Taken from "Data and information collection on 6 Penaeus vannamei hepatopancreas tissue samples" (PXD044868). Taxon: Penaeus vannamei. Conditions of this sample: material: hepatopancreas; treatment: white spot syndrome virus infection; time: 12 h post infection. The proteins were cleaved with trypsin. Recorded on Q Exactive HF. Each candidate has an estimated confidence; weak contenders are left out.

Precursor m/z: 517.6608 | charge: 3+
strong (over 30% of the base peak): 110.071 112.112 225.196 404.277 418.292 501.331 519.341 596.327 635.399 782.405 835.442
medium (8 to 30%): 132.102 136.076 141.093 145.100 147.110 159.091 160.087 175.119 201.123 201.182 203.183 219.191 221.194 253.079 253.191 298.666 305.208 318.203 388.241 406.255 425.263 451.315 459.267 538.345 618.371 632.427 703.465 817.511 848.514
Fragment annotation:
* 175.12 = y(1) +R
* 425.26 = y(3) +HL
* 538.35 = y(4) +L
* 635.40 = y(5) +P
* 318.20 = y(5)²⁺
* 848.51 = y(7) +NV
* 418.29 = b(1) +(itraq8)-I
* 519.34 = b(2) +T
* 632.43 = b(3) +I
* 703.47 = b(4) +A
* 817.51 = b(5) +N
* 618.37 = y(5)-NH3
* 501.33 = b(2)-H2O
* 110.07 = imm H
Likeliest peptide: (itraq8)-ITIANVPLHLR
ID confidence: 99%
Modifications: an iTRAQ 8-plex tag on the N-terminus
Calculated mass: 1549.9611 Da
Mass error: -0.3 ppm
Share of listed intensity explained: 44%
Taxon: Penaeus vannamei
Precursor neutral mass: 1549.961 Da